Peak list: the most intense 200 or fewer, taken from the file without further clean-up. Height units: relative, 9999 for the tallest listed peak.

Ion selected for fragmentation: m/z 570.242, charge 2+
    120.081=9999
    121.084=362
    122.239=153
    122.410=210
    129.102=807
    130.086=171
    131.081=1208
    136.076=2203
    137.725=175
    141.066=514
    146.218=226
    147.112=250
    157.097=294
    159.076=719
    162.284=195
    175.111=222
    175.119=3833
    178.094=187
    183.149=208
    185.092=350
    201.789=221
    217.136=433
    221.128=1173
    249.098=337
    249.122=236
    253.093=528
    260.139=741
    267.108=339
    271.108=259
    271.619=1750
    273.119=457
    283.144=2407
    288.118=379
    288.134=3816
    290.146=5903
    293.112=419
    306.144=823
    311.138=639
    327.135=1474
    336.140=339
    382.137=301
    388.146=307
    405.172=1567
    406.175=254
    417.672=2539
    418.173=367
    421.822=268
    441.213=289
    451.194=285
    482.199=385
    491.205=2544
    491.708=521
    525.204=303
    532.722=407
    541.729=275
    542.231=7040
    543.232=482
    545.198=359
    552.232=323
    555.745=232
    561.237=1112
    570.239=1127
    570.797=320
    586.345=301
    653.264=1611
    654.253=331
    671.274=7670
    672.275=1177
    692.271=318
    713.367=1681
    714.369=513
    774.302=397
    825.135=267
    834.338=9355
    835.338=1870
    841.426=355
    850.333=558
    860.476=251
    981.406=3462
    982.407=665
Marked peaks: 175.119 (y1 +R), 290.146 (y2 +D), 405.172 (y3 +D), 542.231 (y4 +H), 271.619 (y4++), 671.274 (y5 +E), 336.140 (y5++), 834.338 (y6 +Y), 417.672 (y6++), 981.406 (y7 +F), 491.205 (y7++), 541.729 (y8++ +T), 159.076 (b2 +GT), 306.144 (b3 +F), 850.333 (b7), 273.119 (y2-NH3), 388.146 (y3-NH3), 525.204 (y4-NH3), 653.264 (y5-H2O), 654.253 (y5-NH3), 327.135 (y5-H2O++), 482.199 (y7-H2O++), 532.722 (y8-H2O++), 141.066 (b2-H2O), 288.134 (b3-H2O), 451.194 (b4-H2O), 131.081 (a2), 561.237 (prec-H2O++), 570.239 (prec++), 221.128 (TF-CO internal), 249.098 (EH-H2O internal), 249.122 (TF internal), 253.093 (HD internal), 267.108 (EH internal), 283.144 (FY-CO internal), 293.112 (YE internal), 311.138 (FY internal), 382.137 (EHD internal), 545.198 (YEHD internal), 120.081 (immonium F), 136.076 (immonium Y), 121.084 (immonium F isotope), 406.175 (y3 isotope), 418.173 (y6++ isotope), 491.708 (y7++ isotope), 543.232 (y4 isotope), 672.275 (y5 isotope), 835.338 (y6 isotope), 982.407 (y7 isotope)
Leading candidate: GTFYEHDDR
Match confidence: near certain, 99%
Close rivals: -
Modifications: none

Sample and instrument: The protease used was trypsin. Measurements were performed with Orbitrap Fusion as the instrument.